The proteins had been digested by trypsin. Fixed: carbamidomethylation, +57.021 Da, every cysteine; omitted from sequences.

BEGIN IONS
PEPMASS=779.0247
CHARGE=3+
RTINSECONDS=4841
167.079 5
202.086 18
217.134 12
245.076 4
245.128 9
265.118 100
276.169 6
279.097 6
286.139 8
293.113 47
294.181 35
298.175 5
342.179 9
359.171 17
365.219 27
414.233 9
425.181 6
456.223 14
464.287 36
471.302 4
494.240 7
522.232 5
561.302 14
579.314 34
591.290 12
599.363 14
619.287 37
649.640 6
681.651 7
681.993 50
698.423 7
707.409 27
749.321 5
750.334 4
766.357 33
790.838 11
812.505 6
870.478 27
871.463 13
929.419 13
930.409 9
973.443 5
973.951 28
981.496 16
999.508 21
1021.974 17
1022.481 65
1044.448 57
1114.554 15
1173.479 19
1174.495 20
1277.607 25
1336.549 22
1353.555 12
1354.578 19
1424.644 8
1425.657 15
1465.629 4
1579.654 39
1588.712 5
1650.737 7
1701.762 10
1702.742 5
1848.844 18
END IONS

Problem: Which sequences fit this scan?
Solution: YEPPFNYFYDEYKDVAFK
Reliability: confident

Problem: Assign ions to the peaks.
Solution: 217.13 = internal PF-CO | 245.08 = internal DE | 245.13 = internal PF | 265.12 = a(2) | 276.17 = y(2)-H2O | 279.10 = internal YD | 286.14 = internal DVA | 293.11 = b(2) | 294.18 = y(2) | 342.18 = internal PPF | 359.17 = internal PFN | 365.22 = y(3) | 414.23 = internal KDVA | 425.18 = internal FNY | 456.22 = internal PPFN | 464.29 = y(4) | 522.23 = internal PFNY | 561.30 = y(5)-H2O | 579.31 = y(5) | 619.29 = internal PPFNY | 681.65 = y(16)³⁺ | 707.41 = y(6) | 766.36 = internal PPFNYF | 870.48 = y(7) | 973.44 = y(15)²⁺ | 981.50 = y(8)-H2O | 999.51 = y(8) | 1021.97 = y(16)²⁺ | 1114.55 = y(9) | 1277.61 = y(10) | 1336.55 = b(10) | 1701.76 = y(13) | 1848.84 = y(14)